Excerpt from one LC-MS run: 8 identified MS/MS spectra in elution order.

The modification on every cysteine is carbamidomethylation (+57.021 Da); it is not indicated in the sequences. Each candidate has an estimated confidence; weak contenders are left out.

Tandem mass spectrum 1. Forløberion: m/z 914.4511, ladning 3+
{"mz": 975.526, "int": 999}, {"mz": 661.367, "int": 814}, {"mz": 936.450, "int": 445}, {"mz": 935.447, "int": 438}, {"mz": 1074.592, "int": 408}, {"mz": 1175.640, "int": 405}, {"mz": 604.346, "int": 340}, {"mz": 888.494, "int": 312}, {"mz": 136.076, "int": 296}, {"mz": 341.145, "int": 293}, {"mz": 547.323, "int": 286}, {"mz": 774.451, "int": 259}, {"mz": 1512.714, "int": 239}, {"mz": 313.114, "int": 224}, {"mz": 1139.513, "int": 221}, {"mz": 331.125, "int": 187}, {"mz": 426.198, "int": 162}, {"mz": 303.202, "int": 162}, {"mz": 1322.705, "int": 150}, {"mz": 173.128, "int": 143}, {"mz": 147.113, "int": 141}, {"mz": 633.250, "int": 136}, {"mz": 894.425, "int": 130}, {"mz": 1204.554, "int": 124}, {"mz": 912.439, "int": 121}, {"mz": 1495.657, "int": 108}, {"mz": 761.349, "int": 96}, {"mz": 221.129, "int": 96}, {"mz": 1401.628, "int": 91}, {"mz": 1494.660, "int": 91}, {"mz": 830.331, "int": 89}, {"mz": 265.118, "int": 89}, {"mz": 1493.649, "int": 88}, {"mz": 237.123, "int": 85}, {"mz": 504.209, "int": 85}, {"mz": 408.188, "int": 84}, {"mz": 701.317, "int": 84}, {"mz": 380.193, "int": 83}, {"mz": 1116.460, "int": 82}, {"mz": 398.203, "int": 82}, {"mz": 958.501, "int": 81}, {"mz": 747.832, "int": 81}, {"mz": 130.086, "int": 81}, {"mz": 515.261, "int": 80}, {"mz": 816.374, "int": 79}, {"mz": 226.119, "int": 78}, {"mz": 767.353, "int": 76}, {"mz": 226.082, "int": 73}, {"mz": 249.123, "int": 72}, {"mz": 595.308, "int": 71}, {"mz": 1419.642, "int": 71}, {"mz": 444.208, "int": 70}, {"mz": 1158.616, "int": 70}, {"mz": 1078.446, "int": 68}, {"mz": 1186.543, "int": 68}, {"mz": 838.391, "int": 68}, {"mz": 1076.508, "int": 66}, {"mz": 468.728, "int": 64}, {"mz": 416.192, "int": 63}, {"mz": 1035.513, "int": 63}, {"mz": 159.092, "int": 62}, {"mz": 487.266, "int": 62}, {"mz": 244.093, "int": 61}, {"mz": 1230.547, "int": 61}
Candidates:
1) YTIGDIHYVNDSDVLVPAGDTEFAK as its M+2 isotope	0.85
Share of listed intensity explained: 21%
Bond coverage: 7 of 24
Protein match: D-tagatose-1,6-bisphosphate aldolase subunit gatY (KK1_011726, A0A151TEK4)
Observed mass: 2740.331 Da (M+2 peak)
Marked peaks:
mz,ion
936.450,y9 M+1
935.447,y9
136.076,imm Y
147.113,y1
894.425,b16-NH3^2
1495.657,b13 M+2
1494.660,b13 M+1
265.118,b2
1493.649,b13
237.123,a2
130.086,y1-NH3
767.353,y7
595.308,y5
838.391,y8

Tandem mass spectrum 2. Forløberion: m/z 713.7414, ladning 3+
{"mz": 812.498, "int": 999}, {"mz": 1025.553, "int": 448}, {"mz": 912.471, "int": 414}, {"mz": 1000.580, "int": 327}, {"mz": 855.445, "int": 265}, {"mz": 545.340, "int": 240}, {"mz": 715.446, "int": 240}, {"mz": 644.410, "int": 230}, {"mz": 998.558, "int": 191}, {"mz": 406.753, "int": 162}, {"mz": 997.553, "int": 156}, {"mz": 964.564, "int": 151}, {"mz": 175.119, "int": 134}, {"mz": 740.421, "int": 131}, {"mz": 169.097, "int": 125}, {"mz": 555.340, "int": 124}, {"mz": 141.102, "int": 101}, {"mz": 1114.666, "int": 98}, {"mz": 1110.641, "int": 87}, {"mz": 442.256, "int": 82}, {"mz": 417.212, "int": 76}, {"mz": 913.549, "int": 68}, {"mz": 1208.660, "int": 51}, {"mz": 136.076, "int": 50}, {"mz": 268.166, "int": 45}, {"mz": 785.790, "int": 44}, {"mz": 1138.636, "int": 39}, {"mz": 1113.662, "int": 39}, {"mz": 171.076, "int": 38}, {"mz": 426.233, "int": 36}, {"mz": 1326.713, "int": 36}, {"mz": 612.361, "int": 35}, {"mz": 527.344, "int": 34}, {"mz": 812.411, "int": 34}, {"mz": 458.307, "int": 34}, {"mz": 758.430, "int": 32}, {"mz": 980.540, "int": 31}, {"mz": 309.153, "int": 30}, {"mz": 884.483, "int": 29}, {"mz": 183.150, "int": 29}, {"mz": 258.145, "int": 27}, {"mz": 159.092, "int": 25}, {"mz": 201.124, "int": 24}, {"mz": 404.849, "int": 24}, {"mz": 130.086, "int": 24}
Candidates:
1) RVWIGQN[+0.9840]GLLSTPAVSAVIR as its M+1 isotope	0.90
Share of listed intensity explained: 89%
Bond coverage: 15 of 19
Protein match: phosphoglucomutase (alpha-D-glucose-1,6-bisphosphate-dependent) (KK1_016050, A0A151T3C9)
Observed mass: 2138.202 Da (M+1 peak)
Marked peaks:
mz,ion
812.498,y8
1025.553,b9
912.471,b8
1000.580,y10
855.445,b7
545.340,y5
715.446,y7
644.410,y6
998.558,a9 M+1
406.753,y8^2
997.553,a9
175.119,y1
740.421,b6
169.097,internal-PA
555.340,b4
141.102,internal-PA-CO
1114.666,y11 M+1
1110.641,a10
442.256,b3
913.549,y9
268.166,internal-PAV
1138.636,b10
1113.662,y11
426.233,internal-PAVSA
1326.713,b12
612.361,b5
527.344,a4
458.307,y4
258.145,internal-AVS
159.092,imm W
201.124,internal-LS

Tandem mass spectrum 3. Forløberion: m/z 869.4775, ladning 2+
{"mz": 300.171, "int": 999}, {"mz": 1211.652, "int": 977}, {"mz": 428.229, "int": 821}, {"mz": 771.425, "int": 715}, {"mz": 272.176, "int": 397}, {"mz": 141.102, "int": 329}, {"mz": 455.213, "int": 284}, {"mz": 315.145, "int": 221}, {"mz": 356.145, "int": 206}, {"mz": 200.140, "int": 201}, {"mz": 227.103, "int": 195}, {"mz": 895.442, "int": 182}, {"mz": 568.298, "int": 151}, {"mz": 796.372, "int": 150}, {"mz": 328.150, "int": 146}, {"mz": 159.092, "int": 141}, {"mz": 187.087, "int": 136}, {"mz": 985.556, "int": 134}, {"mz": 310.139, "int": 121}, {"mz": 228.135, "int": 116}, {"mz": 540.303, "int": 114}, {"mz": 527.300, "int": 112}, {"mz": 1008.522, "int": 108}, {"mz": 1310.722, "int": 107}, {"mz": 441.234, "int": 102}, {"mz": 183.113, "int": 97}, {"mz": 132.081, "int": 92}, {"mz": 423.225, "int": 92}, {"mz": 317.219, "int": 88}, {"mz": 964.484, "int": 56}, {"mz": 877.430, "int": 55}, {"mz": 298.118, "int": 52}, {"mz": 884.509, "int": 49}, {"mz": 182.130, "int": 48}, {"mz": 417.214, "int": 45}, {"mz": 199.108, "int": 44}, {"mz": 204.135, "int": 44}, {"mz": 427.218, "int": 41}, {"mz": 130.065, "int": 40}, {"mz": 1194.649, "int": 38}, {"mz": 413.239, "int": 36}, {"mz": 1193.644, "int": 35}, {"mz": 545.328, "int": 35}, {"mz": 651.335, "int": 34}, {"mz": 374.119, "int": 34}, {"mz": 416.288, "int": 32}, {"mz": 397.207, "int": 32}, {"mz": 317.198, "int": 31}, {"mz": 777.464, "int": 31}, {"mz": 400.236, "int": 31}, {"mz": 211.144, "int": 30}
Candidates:
1) LWQVPETLPQ[+0.9840]EVLGK	0.98
Precursor mass error: +3.2 ppm
Share of listed intensity explained: 78%
Bond coverage: 10 of 14
Protein match: NAD(P)H dehydrogenase (quinone) (KK1_037830, A0A151REI8)
Observed mass: 1736.940 Da
Marked peaks:
mz,ion
300.171,b2
1211.652,y11
428.229,b3
771.425,y7
272.176,a2
455.213,internal-PQ[+0.9840]EV
315.145,internal-WQ
356.145,internal-PQ[+0.9840]E
200.140,internal-QV-CO
227.103,internal-PE
568.298,internal-PQ[+0.9840]EVL
328.150,internal-PET
159.092,imm W
985.556,y9
310.139,internal-PET-H2O
228.135,internal-QV
527.300,b4
1310.722,y12
441.234,internal-PETL
317.219,y3
884.509,y8
199.108,internal-PE-CO
204.135,y2
427.218,internal-VPET
545.328,y5
416.288,y4
400.236,a3
211.144,internal-LP

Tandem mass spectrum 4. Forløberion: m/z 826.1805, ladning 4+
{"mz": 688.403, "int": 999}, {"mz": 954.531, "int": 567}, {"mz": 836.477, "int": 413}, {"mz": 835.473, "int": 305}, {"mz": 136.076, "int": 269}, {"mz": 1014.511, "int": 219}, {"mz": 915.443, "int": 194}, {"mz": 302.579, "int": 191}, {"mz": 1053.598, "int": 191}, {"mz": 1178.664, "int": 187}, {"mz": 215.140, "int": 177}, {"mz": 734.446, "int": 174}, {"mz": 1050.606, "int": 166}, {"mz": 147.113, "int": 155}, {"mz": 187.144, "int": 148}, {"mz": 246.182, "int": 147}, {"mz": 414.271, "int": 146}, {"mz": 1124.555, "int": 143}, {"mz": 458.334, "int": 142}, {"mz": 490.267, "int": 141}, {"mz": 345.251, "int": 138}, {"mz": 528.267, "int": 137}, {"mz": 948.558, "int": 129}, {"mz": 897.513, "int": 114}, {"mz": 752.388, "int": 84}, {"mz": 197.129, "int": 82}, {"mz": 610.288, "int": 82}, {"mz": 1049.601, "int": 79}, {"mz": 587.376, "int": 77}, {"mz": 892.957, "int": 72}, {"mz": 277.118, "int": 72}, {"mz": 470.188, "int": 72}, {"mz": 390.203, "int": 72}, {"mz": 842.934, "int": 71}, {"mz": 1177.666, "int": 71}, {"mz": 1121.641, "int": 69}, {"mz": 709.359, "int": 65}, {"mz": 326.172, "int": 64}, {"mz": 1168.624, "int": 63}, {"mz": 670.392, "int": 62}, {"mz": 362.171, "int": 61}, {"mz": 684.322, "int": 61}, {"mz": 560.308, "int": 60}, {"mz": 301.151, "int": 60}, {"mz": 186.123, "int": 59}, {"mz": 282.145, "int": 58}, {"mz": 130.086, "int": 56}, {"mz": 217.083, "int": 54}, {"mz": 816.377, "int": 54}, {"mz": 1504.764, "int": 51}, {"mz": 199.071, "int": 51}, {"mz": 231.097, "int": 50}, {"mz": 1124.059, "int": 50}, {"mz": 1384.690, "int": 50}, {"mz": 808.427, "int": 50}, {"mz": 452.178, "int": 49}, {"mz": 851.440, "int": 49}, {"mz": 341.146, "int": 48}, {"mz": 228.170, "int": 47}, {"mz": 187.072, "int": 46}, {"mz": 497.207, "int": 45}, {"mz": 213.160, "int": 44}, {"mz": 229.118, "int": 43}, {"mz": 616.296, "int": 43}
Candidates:
1) GKDSLGEEVVKPYTPTTLDTDVGYFELVVK as its M+2 isotope	0.99
Share of listed intensity explained: 45%
Bond coverage: 18 of 29
Protein match: NADH-cytochrome b5 reductase (KK1_034177, A0A151RP50)
Observed mass: 3300.693 Da (M+2 peak)
Marked peaks:
mz,ion
954.531,y8
136.076,imm Y
1014.511,b10
915.443,b9
1053.598,y9
734.446,y6
147.113,y1
246.182,y2
1124.555,b21^2 M+1
458.334,y4
490.267,internal-KPYT
345.251,y3
528.267,internal-PTTLD
897.513,y7
752.388,b14^2
587.376,y5
892.957,b17-H2O^2
390.203,internal-FEL
1168.624,y10
362.171,internal-PYT
301.151,b3
186.123,b2
130.086,y1-NH3
816.377,b8
1124.059,b21^2
1384.690,y12
851.440,b16^2
228.170,y2-H2O
497.207,internal-GYFE

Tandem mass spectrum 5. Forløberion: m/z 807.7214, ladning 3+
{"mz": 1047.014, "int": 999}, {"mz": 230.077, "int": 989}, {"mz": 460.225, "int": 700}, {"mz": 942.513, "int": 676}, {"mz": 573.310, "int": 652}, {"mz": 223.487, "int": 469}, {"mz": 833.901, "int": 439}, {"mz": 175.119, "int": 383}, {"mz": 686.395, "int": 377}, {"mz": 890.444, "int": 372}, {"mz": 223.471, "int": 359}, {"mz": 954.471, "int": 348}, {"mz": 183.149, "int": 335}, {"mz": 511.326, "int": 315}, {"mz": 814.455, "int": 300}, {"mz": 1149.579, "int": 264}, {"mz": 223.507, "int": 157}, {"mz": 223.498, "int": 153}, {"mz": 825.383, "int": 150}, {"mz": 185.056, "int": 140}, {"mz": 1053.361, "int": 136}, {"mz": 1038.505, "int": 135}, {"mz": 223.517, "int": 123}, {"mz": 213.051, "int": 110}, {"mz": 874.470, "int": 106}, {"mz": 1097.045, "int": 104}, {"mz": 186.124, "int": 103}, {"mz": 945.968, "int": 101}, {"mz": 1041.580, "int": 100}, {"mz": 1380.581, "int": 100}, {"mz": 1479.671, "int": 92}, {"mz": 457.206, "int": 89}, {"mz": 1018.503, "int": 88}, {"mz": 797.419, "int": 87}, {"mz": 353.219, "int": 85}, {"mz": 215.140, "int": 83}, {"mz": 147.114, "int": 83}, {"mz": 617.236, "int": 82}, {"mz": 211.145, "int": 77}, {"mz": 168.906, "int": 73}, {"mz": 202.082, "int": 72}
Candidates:
1) DNVGQQINVTCEVQQLLGNNR with a sodium ion in place of a proton (+21.982 Da) (unlocalised)	0.90
Protein match: ATP synthase subunit beta, chloroplastic (atpB, A0A1D8DBZ8)
Observed mass: 2420.142 Da
Marked peaks:
mz,ion
1047.014,y18^2
230.077,b2
460.225,y4
942.513,y8
573.310,y5
833.901,y14^2
175.119,y1
686.395,y6
890.444,y15^2
954.471,y16^2
814.455,y7
825.383,y14-NH3^2
1038.505,y18-NH3^2
213.051,b2-NH3
945.968,y16-NH3^2
1041.580,y9
1380.581,b12
1018.503,y17^2
202.082,a2

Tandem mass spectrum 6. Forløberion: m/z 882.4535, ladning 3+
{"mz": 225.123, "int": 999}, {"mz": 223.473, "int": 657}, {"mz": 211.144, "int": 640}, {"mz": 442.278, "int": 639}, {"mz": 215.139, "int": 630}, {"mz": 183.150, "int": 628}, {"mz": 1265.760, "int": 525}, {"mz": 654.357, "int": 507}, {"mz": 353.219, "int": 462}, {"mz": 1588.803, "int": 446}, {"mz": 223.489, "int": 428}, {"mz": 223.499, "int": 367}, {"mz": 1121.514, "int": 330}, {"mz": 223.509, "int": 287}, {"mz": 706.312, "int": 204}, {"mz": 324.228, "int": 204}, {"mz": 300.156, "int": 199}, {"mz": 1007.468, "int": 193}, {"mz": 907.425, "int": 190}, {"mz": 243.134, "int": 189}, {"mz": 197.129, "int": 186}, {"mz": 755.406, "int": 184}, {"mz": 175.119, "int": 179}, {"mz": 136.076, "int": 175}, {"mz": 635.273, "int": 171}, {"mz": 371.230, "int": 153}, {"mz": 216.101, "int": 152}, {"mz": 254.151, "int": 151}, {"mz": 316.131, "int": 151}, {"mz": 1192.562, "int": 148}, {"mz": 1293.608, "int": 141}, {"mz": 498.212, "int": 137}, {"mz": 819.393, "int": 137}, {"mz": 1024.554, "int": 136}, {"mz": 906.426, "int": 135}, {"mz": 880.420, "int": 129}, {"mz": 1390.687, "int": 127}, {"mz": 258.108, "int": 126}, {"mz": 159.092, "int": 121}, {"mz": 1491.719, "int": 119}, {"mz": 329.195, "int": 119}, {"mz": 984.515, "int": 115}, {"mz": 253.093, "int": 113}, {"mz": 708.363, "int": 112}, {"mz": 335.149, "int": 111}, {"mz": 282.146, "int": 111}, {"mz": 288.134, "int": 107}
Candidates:
1) WEPLVDTSKPTPYDFLTPDLPGR as its M+1 isotope	0.90
Share of listed intensity explained: 22%
Bond coverage: 7 of 22
Protein match: isoamylase (KK1_023884, A0A151TKF6)
Observed mass: 2644.339 Da (M+1 peak)
Marked peaks:
mz,ion
442.278,y4
654.357,y6
1588.803,y14
755.406,y7
175.119,y1
136.076,imm Y
316.131,b2
880.420,b15-NH3^2
159.092,imm W
329.195,y3
288.134,a2

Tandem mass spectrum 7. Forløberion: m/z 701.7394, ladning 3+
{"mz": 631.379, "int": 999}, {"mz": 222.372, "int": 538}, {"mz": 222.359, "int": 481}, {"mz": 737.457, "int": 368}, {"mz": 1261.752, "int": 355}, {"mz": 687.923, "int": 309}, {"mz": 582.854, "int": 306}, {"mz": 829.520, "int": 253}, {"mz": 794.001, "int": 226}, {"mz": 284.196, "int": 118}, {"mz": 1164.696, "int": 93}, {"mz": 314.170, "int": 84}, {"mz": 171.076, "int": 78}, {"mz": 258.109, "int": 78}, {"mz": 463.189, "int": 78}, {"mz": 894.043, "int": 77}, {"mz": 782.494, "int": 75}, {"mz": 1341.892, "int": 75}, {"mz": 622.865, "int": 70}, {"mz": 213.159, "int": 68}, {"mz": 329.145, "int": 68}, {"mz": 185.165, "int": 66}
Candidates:
1) STQEAIVLPPWVALAVRPR	0.90
Precursor mass error: -1.7 ppm
Share of listed intensity explained: 76%
Bond coverage: 8 of 18
Protein match: Sucrose synthase (KK1_004072, A0A151SSH8)
Observed mass: 2102.196 Da
Marked peaks:
mz,ion
631.379,y11^2
737.457,y13^2
1261.752,y11
687.923,y12^2
582.854,y10^2
829.520,y15^2
794.001,y14^2
284.196,internal-AIV
1164.696,y10
314.170,internal-EAI
171.076,b2-H2O
258.109,internal-QE
894.043,y16^2
782.494,y7
622.865,y11-NH3^2
213.159,internal-IV
329.145,internal-QEA
185.165,internal-IV-CO

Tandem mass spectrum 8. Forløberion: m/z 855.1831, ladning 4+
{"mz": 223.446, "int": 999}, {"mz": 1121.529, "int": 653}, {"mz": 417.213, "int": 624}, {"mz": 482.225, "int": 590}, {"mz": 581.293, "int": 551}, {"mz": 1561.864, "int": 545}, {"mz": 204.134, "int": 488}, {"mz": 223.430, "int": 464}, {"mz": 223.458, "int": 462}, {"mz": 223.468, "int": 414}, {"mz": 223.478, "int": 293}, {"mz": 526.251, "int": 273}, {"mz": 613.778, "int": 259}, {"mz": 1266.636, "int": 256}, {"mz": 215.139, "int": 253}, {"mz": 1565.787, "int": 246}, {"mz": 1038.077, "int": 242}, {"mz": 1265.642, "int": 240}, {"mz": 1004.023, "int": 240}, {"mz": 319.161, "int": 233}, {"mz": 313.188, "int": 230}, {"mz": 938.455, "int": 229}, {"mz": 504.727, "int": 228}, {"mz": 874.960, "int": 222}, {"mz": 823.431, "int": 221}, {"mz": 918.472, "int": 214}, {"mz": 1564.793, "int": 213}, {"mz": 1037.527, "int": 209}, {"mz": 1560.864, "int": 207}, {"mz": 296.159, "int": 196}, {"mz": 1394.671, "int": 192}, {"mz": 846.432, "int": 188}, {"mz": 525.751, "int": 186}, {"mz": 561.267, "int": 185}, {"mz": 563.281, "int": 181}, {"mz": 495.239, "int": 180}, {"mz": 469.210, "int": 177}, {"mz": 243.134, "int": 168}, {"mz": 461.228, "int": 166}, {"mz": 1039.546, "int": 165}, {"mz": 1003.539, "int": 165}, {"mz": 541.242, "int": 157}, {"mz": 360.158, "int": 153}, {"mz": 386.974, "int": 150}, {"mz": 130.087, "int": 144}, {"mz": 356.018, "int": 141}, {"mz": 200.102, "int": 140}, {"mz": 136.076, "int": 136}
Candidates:
1) LPHM[+15.9949]LPSEEAFAAAVSALGIENKDDLVVYDGK as its M+2 isotope	0.85
Share of listed intensity explained: 44%
Bond coverage: 14 of 31
Protein match: Sulfurtransferase (KK1_036744, A0A151RH20)
Observed mass: 3416.703 Da (M+2 peak)
Marked peaks:
mz,ion
1121.529,b10
482.225,y4
581.293,y5
204.134,y2
526.251,b9^2 M+1
1266.636,y11 M+1
1565.787,y14 M+1
1265.642,y11
319.161,y3
313.188,internal-AAAV
874.960,y16^2
918.472,y17^2
1564.793,y14
1394.671,y12
525.751,b9^2
561.267,b10^2
563.281,y5-H2O
495.239,b4
461.228,b8^2
1003.539,y19^2
130.087,y1-NH3
136.076,imm Y

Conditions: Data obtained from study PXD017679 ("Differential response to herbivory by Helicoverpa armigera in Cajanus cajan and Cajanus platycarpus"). The sample comes from Cajanus cajan. Conditions of this sample: material: leaf. Digestion of the proteins employed trypsin. Which instrument? Q Exactive HF.